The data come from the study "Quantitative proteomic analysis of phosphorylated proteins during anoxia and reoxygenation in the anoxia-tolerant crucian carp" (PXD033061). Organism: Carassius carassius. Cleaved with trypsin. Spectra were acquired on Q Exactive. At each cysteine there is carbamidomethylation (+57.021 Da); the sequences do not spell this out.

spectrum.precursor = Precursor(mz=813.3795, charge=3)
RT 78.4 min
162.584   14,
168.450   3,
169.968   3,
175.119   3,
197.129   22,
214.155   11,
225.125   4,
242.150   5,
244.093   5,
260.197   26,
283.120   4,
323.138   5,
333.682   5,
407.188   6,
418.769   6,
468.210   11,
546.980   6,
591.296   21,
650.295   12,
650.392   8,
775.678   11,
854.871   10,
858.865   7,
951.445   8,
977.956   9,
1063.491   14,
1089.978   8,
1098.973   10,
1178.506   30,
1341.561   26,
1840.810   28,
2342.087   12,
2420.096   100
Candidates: {"QLENLDQQKYDDEDITDDIK": 0.90}
Mods: none | Formula: C102H160N26O43 | Monoisotopic mass: 2437.1133 Da | Bonds covered: 7 of 19
Labelled peaks: 214.155 is a2 | 225.125 is b2-NH3 | 242.150 is b2 | 244.093 is EN internal | 260.197 is y2 | 468.210 is b4-NH3 | 591.296 is y5 | 854.871 is y14-NH3²⁺ | 858.865 is b14-H2O²⁺ | 951.445 is b8-H2O | 1063.491 is y9 | 1089.978 is b18²⁺ | 1098.973 is y18²⁺ | 1178.506 is y10 | 1341.561 is y11 | 1840.810 is y15